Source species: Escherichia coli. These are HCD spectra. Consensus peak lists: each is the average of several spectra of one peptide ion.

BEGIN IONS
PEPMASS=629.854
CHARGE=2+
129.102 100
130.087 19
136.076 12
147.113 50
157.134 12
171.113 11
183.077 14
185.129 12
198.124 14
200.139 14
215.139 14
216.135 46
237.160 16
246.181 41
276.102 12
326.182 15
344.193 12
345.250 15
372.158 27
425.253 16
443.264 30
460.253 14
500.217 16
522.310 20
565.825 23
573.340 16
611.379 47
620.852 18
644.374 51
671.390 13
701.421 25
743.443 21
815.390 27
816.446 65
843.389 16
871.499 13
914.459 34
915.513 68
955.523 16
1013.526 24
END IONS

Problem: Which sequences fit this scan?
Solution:
  GASKVDGAEVVVK (very high)

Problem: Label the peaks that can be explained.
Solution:
129.102 → y1-H2O
130.087 → y1-NH3
147.113 → y1
198.124 → internal SK-H2O
216.135 → internal SK
246.181 → y2
326.182 → b4-H2O
344.193 → b4
345.250 → y3
425.253 → b5-H2O
443.264 → b5
522.310 → y10(2+)
565.825 → y11(2+)
620.852 → parent-H2O(2+)
701.421 → y7
815.390 → b9
816.446 → y8
914.459 → b10
915.513 → y9
1013.526 → b11